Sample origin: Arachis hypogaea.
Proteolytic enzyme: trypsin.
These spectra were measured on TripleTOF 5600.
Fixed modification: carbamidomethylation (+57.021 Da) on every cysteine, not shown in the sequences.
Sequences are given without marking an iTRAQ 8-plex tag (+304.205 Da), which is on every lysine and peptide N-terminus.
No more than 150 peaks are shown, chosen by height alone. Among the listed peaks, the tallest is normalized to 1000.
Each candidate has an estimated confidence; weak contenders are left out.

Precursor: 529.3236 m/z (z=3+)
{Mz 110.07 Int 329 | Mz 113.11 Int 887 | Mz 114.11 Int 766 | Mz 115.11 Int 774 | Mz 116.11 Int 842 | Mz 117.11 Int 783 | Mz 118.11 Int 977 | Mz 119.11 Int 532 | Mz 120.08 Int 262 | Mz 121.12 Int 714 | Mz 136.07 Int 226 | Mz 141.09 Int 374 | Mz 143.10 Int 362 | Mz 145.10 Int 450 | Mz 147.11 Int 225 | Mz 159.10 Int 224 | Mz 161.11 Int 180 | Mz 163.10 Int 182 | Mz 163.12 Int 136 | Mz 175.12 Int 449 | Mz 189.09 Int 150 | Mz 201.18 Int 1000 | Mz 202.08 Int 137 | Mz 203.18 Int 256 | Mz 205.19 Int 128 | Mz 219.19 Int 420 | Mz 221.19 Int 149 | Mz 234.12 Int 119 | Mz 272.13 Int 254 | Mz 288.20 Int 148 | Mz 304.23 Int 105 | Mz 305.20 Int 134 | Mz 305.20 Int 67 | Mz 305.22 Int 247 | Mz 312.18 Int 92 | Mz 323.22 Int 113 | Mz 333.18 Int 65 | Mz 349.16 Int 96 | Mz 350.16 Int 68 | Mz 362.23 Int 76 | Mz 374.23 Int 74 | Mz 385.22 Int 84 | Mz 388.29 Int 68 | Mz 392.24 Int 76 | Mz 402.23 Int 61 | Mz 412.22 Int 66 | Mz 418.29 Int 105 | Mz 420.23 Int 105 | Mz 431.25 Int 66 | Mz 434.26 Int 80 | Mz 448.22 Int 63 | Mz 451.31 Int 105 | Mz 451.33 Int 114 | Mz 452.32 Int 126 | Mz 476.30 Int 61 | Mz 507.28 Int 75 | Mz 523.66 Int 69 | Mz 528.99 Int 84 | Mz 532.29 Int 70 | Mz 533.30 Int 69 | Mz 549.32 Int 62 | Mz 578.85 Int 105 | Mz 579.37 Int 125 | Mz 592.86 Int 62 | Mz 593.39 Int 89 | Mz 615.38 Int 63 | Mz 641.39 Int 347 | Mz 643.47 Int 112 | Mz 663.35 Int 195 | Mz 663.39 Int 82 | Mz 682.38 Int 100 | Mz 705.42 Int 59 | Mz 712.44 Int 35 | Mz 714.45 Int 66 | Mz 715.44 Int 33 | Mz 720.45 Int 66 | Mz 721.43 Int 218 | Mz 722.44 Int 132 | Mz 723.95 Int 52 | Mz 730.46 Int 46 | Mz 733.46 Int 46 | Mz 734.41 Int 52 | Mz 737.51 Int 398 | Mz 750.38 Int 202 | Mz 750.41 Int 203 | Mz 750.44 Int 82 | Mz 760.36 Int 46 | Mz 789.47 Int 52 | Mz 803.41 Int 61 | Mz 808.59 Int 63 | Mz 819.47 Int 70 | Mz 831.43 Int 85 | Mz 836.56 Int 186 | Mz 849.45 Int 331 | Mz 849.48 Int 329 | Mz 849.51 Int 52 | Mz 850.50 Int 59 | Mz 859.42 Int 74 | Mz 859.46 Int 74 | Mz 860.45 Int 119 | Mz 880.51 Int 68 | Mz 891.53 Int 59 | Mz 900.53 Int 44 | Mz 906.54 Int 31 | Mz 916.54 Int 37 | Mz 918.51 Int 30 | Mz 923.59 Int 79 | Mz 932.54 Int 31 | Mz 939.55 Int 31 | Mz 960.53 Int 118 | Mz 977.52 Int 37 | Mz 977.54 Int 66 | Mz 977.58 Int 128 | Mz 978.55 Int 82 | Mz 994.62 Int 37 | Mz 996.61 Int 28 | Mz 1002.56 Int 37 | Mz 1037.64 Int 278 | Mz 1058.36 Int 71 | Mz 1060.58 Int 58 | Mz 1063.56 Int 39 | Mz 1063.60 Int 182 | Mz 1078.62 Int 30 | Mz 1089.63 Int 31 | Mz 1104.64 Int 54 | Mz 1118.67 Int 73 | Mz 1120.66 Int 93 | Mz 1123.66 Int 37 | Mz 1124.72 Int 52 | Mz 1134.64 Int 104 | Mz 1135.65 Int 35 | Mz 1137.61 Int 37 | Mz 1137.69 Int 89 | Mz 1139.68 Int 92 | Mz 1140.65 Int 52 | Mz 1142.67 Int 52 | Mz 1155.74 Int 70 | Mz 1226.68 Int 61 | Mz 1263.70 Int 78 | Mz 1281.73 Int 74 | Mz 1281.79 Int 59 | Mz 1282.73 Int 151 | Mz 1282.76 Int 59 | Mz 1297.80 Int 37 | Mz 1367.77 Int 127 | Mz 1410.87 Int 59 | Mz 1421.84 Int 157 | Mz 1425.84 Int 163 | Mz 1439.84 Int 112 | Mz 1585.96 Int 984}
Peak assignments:
  175.12 y1+ +R
  549.32 y4+ +FLN
  663.35 y5+ +N
  750.38 y6+ +S
  849.45 y7+ +V
  737.51 b1+ +K
  836.56 b2+ +V
  923.59 b3+ +S
  1037.64 b4+ +N
  592.86 b5++ +F
  1297.80 b6+ +L
  272.13 y2-NH3+
  385.22 y3-NH3+
  532.29 y4-NH3+
  831.43 y7-H2O+
  808.59 a2+
  523.66 prec-NH3+++
  113.11 reporter
  114.11 reporter
  115.11 reporter
  116.11 reporter
  117.11 reporter
  118.11 reporter
  119.11 reporter
  121.12 reporter
Rank 1: KVSNFLNR (prob. 99%)
Formula: C57[13C]14H120N20[15N]2O18 | Theoretical neutral mass: 1584.9561 Da | Precursor mass error: -4.5 ppm | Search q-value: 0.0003 | Protein: UTP--glucose-1-phosphate uridylyltransferase (Ahy_A03g011249, A0A445DQ58) | Protein positions: 408-415 | Protein's organism: Arachis hypogaea | Measured neutral mass: 1584.949 Da